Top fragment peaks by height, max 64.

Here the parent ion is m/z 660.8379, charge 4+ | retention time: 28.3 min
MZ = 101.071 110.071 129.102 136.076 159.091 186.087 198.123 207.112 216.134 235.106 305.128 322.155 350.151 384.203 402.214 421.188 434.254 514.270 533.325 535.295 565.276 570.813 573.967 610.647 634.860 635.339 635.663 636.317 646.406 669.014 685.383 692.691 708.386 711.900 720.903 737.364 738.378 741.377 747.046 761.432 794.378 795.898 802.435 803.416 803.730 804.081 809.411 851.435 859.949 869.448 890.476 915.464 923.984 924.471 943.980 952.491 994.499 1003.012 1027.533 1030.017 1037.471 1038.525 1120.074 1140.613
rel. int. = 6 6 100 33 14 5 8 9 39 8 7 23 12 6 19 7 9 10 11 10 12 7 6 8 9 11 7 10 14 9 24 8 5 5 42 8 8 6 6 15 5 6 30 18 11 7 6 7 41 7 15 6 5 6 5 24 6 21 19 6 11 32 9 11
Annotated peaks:
434.254: y3 +MRK
533.325: y4 +V
646.406: y5 +L
761.432: y6 +D
890.476: y7 +E
1027.533: y8 +H
514.270: y8++
1140.613: y9 +L
570.813: y9++
634.860: y10++ +K
685.383: y11++ +T
720.903: y12++ +A
802.435: y13++ +Y
535.295: y13+++
859.949: y14++ +D
923.984: y15++ +Q
952.491: y16++ +G
1003.012: y17++ +T
669.014: y17+++
1038.525: y18++ +A
692.691: y18+++
1120.074: y19++ +Y
747.046: y19+++
216.134: b2 +SK
402.214: b3 +W
565.276: b4 +Y
636.317: b5 +A
737.364: b6 +T
794.378: b7 +G
1037.471: b9 +QD
129.102: y1-H2O
711.900: y12-H2O++
851.435: y14-NH3++
915.464: y15-NH3++
943.980: y16-NH3++
994.499: y17-NH3++
1030.017: y18-NH3++
198.123: b2-H2O
384.203: b3-H2O
186.087: internal GQ
207.112: internal YA-CO
235.106: internal YA
322.155: internal WY-CO
350.151: internal WY
421.188: internal WYA
101.071: imm Q
110.071: imm H
136.076: imm Y
159.091: imm W
Putative peptide: SKWYATGQDYATKLHEDLVMRK
Match confidence: secure, 99%
Mods: none
Theoretical neutral mass: 2639.3166 Da
Precursor error: +2.2 ppm
Matched intensity: 87%
Bond coverage: 18 of 21
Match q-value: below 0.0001
Protein's organism: Akkermansia muciniphila
Residues whose order the peaks leave open: S1-K2, M20-K22

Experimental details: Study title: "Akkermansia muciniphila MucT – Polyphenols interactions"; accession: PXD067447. Sample source (organism): Akkermansia muciniphila ATCC BAA-835. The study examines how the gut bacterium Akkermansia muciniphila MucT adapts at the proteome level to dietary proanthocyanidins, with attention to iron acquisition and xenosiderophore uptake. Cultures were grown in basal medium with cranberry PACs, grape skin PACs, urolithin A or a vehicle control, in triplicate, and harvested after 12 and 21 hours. Sample details: strain: MucT (ATCC BAA-835); material: cells; medium: basal medium; treatment: vehicle control; time: 12 h. Proteins were cut into peptides with trypsin. Fragment spectra were generated by HCD and measured on Orbitrap Exploris 480.